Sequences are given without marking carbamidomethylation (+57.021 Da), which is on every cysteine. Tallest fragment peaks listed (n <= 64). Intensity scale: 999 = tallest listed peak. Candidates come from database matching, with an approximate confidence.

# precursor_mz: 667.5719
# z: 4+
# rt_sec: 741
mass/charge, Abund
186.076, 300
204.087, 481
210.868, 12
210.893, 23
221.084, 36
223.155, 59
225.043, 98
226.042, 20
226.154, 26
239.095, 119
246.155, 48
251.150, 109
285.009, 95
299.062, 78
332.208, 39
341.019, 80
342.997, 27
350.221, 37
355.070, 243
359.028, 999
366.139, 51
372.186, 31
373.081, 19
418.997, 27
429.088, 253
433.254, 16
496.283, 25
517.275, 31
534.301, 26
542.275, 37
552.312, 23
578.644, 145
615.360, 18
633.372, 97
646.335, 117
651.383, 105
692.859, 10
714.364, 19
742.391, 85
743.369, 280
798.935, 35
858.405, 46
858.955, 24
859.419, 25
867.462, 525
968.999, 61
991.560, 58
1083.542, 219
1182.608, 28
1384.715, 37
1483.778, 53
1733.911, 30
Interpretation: HLVTTVPKDPEAAEAR plus O-linked sugar of composition HexNAc3Hex2 (+933.344 Da), site not determined
How sure: fairly high, 90%
Neutral mass: 2666.258 Da
Fragment assignments: {"246.155": "y2", "517.275": "y5", "743.369": "y7", "372.186": "y7++", "858.405": "y8", "1083.542": "y10", "542.275": "y10++", "1182.608": "y11", "1384.715": "y13", "692.859": "y13++", "1483.778": "y14", "742.391": "y14++", "798.935": "y15++", "251.150": "b2", "350.221": "b3", "552.312": "b5", "651.383": "b6", "991.560": "b9", "496.283": "b9++", "332.208": "b3-H2O", "433.254": "b4-H2O", "534.301": "b5-H2O", "633.372": "b6-H2O", "223.155": "a2", "186.076": "HexNAc-H2O oxonium", "204.087": "HexNAc oxonium", "366.139": "HexHexNAc oxonium", "578.644": "Y0+++", "646.335": "Y1+++", "867.462": "Y0++", "968.999": "Y1++", "1733.911": "Y0", "226.154": "int PK"}

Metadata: Material from Homo sapiens was analysed. Enzymatic digestion was performed using trypsin. Mass spectrometer Q Exactive HF, fragmentation HCD.